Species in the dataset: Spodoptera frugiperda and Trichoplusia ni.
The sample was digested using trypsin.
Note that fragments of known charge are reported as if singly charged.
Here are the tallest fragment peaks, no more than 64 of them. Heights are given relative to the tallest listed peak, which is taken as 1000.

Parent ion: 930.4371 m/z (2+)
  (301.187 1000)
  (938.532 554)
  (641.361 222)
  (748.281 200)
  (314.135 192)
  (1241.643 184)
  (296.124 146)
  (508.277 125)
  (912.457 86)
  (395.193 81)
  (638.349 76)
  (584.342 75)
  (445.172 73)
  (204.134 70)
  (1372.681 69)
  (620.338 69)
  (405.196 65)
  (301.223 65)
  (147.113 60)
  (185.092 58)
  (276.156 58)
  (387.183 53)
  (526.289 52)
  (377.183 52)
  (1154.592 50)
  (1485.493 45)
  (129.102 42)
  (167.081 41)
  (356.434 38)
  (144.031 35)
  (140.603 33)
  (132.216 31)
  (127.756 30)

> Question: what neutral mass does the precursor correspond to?
1858.860 Da [(m/z − 1.00728) × 2].

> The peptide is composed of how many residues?
A total of 19 residues.

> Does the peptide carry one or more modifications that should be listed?
No modifications to list.

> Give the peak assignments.
301.187 [y3], 938.532 [y10], 641.361 [y7], 314.135 [int. PSE], 1241.643 [y13], 296.124 [int. PSE-H2O], 584.342 [y6], 445.172 [int. PSEM], 204.134 [y2], 1372.681 [y14], 147.113 [y1], 185.092 [int. SP], 1154.592 [y12], 129.102 [y1-H2O], 167.081 [int. SP-H2O]

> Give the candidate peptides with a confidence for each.
SSPSEMSTDPSLGPSVPGK (confident, 99%)

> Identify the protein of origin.
non-specific serine/threonine protein kinase (LOC113507599, A0A7E5WZD4, Trichoplusia ni), residues 1084 to 1102.